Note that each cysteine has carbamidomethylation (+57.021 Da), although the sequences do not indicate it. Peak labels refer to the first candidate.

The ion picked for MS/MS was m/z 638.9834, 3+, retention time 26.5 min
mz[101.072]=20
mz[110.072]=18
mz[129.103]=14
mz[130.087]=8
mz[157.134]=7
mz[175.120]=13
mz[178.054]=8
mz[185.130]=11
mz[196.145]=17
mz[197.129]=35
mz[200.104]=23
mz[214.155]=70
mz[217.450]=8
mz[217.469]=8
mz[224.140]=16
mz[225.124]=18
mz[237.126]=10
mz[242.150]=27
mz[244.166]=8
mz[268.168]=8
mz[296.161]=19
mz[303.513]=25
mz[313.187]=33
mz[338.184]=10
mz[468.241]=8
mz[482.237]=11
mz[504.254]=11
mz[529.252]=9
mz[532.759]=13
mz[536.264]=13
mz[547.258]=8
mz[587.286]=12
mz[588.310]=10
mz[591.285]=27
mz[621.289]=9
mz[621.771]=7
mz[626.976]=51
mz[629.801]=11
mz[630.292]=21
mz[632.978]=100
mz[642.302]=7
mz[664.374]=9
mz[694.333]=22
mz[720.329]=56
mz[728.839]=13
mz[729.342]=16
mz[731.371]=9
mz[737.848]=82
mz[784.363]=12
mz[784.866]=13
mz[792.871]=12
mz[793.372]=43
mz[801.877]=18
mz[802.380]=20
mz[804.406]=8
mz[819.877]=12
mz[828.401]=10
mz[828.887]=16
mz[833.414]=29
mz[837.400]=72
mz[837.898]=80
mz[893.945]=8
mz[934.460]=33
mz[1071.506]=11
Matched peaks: a1 at 101.072, imm H at 110.072, LA-CO internal at 157.134, y1 at 175.120, LA internal at 185.130, AQ internal at 200.104, a2 at 214.155, b2-H2O at 224.140, b2-NH3 at 225.124, b2 at 242.150, b3-NH3 at 296.161, b3 at 313.187, b9-H2O++ at 482.237, y5 at 504.254, b10-H2O++ at 532.759, y10++ at 536.264, y6 at 591.285, parent-H2O+++ at 632.978, y12-NH3++ at 642.302, y13++ at 694.333, y7 at 720.329, y14-H2O++ at 728.839, y14-NH3++ at 729.342, y14++ at 737.848, y15-H2O++ at 792.871, y15-NH3++ at 793.372, y15++ at 801.877, y15++ isotope at 802.380, y16-NH3++ at 828.887, y8 at 833.414, y16++ at 837.400, y16++ isotope at 837.898, y17++ at 893.945, y9 at 934.460
First choice: QLAQSSQTHTIESGNASR
Reliability: high
Alternatives: none
Modifications: none
Formula: C76H127N27O31
Precursor mass error: +4.8 ppm
Matched intensity: 72%
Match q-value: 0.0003
Protein: PspA/IM30 family protein (KB449_21300, A0ABT6TL28)
Residues: 151-168
Residues whose order the peaks leave open: S6-T8, G14-S17

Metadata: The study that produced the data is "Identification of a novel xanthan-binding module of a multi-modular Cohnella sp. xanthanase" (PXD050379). The sample analysed here came from Cohnella sp. Recorded for this sample: strain: 56 VKM B-36720; genome: JAZDQE000000000; material: culture supernatant (secretome); extract: in-gel tryptic digest. The protein sample was treated with trypsin for digestion. Fragmentation was carried out by HCD, with Q Exactive HF as the instrument.